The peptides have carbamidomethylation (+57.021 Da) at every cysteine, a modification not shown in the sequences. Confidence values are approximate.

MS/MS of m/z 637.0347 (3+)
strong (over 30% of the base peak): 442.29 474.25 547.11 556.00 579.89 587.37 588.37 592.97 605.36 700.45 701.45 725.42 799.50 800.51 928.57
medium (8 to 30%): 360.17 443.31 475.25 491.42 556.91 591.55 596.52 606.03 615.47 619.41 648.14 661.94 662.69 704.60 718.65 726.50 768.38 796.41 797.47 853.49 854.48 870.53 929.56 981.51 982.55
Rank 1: ATLRPGEAGKEVLINGAGR
Certainty: 99%
Lower-ranked matches: none close
Theoretical neutral mass: 1908.0541 Da
Intensity explained: 81%
Backbone bonds with an ion: 11 of 18
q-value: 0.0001
Residues the ladder does not order: A1-T2, L3-R4, P5-E7, G16-R19
Fragment ions: 360.17 is y4, 474.25 is y5, 587.37 is y6, 700.45 is y7, 799.50 is y8, 928.57 is y9, 592.97 is y12^2, 579.89 is y17^3, 442.29 is b4, 725.42 is b7, 796.41 is b8, 853.49 is b9, 981.51 is b10, 491.42 is b10^2, 556.00 is b11^2, 605.36 is b12^2, 661.94 is b13^2, 718.65 is b14^2, 596.52 is b12-H2O^2 or b6, 443.31 is b4+i, 475.25 is y5+i, 588.37 is y6+i, 701.45 is y7+i, 726.50 is b7+i, 797.47 is b8+i, 800.51 is y8+i, 854.48 is b9+i, 929.56 is y9+i, 982.55 is b10+i

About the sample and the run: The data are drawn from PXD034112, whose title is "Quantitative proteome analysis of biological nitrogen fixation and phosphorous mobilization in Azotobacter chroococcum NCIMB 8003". Conditions of this sample: organism: Azotobacter chroococcum; strain: NCIMB 8003; material: cells. Enzyme: trypsin. Instrument: Orbitrap Fusion; fragmentation: CID. Fragments were measured at unit resolution, so match them within 0.5 m/z.